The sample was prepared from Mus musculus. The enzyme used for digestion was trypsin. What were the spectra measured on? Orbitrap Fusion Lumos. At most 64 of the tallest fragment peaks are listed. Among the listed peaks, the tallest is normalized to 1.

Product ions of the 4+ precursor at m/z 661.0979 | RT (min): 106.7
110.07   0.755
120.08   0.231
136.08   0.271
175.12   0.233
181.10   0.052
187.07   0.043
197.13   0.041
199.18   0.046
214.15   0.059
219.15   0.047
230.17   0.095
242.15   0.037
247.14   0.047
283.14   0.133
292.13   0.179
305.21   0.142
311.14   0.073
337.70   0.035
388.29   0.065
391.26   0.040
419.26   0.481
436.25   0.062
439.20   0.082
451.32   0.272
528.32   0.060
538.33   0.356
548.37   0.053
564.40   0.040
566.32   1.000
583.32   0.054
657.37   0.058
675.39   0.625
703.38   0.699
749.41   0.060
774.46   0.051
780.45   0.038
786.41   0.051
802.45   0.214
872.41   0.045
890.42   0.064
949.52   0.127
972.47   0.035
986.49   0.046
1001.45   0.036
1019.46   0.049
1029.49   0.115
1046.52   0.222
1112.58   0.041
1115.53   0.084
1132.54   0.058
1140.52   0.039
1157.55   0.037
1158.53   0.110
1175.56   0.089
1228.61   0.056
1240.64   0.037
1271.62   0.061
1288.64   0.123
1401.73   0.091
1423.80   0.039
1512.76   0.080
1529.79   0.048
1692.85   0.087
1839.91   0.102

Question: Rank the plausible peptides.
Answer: [TMTpro]-NFHVFYQLLEGGEEETLRR
Chance of being right: 0.99

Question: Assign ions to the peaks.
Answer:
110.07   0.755 [imm. H]
120.08   0.231 [imm. F]
136.08   0.271 [imm. Y]
175.12   0.233 [y1]
181.10   0.052 [?]
187.07   0.043 [EG internal]
197.13   0.041 [?]
199.18   0.046 [?]
214.15   0.059 [QL-CO internal]
219.15   0.047 [VF-CO internal]
230.17   0.095 [?]
242.15   0.037 [QL internal]
247.14   0.047 [VF internal]
283.14   0.133 [FY-CO internal]
292.13   0.179 [YQ internal]
305.21   0.142 [intact tag]
311.14   0.073 [FY internal]
337.70   0.035 [y5++]
388.29   0.065 [?]
391.26   0.040 [a1]
419.26   0.481 [b1]
436.25   0.062 [?]
439.20   0.082 [FYQ internal]
451.32   0.272 [?]
528.32   0.060 [y4-NH3]
538.33   0.356 [a2]
548.37   0.053 [?]
564.40   0.040 [?]
566.32   1.000 [b2]
583.32   0.054 [?]
657.37   0.058 [y5-NH3]
675.39   0.625 [a3]
703.38   0.699 [b3]
749.41   0.060 [?]
774.46   0.051 [a4]
780.45   0.038 [?]
786.41   0.051 [y6-NH3]
802.45   0.214 [b4]
872.41   0.045 [?]
890.42   0.064 [?]
949.52   0.127 [b5]
972.47   0.035 [y8-NH3]
986.49   0.046 [?]
1001.45   0.036 [?]
1019.46   0.049 [?]
1029.49   0.115 [y9-NH3]
1046.52   0.222 [y9]
1112.58   0.041 [b6]
1115.53   0.084 [?]
1132.54   0.058 [?]
1140.52   0.039 [?]
1157.55   0.037 [y10-H2O]
1158.53   0.110 [y10-NH3]
1175.56   0.089 [y10]
1228.61   0.056 [?]
1240.64   0.037 [b7]
1271.62   0.061 [y11-NH3]
1288.64   0.123 [y11]
1401.73   0.091 [y12]
1423.80   0.039 [?]
1512.76   0.080 [y13-NH3]
1529.79   0.048 [y13]
1692.85   0.087 [y14]
1839.91   0.102 [y15]